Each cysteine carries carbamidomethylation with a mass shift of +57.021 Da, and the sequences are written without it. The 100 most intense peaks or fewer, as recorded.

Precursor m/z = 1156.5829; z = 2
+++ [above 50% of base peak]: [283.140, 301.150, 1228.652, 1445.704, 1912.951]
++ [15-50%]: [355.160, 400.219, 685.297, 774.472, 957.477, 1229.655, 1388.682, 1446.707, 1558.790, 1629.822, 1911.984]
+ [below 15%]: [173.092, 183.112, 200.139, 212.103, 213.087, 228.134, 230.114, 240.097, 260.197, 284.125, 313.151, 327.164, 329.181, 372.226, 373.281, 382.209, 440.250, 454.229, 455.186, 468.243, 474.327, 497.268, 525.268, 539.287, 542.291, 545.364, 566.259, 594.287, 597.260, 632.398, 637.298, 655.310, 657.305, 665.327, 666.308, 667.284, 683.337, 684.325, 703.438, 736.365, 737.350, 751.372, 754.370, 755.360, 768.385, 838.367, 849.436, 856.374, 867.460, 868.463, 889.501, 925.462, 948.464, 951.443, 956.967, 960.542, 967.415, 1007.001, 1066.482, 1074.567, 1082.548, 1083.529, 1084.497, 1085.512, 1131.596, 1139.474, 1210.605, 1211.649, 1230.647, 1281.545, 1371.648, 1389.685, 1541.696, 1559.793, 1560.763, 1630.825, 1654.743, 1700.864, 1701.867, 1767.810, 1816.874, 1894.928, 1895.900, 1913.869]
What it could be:
  ATQVPDAALGCPGNADAASATLIK (99%)
Elemental formula: C97H162N28O35S
Monoisotopic mass: 2311.1478 Da
Error: +1.5 ppm
Share of listed intensity explained: 81%
Bonds covered: 21 of 23
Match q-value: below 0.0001
Protein match: Uncharacterized protein (SMACR_04420, A0A8S8ZRA8)
Protein positions: 215-238
Organism: Sordaria macrospora
What each peak is:
y2 260.197
y3 373.281
y4 474.327
y5 545.364
y6 632.398
y7 703.438
y8 774.472
y9 889.501
y10 960.542
y11 1074.567
y12 1131.596
y13 1228.652
y14 1388.682
y15 1445.704
y16 1558.790
y17 1629.822
y18 1700.864
y20 1912.951
y20^2 956.967
b2 173.092
b3 301.150
b4 400.219
b5 497.268
b7 683.337
b8 754.370
b9 867.460
b11 1084.497
b19 1767.810
y14-NH3 1371.648
y20-H2O 1894.928
y20-NH3 1895.900
y20-NH3^2 948.464
b3-H2O 283.140
b3-NH3 284.125
b4-H2O 382.209
b6-H2O 594.287
b7-H2O 665.327
b7-NH3 666.308
b8-H2O 736.365
b8-NH3 737.350
b9-H2O 849.436
b11-H2O 1066.482
a4 372.226
internal QV-CO 200.139
internal TQ-H2O 212.103
internal PD 213.087
internal QV 228.134
internal TQ 230.114
internal TQV 329.181
internal PDAA 355.160
internal PGNAD 455.186
internal PDAAL 468.243
internal PDAALG 525.268
b9+i 868.463
y13+i 1229.655
y14+i 1389.685
y15+i 1446.707
y16+i 1559.793
y17+i 1630.825
y18+i 1701.867

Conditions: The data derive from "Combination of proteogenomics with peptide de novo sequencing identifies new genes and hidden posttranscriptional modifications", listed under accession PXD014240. Sample organism: Sordaria macrospora. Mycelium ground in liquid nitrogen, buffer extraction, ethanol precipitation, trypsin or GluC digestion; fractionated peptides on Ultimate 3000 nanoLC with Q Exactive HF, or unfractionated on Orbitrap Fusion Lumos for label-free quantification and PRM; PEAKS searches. The sample: strain: R19027 (wild type); genotype: wild type; genome: PRJNA391581; material: mycelium; time: 7 days; medium: BMM liquid medium; method: trypsin digestion, pH 8. The proteins were cleaved with trypsin.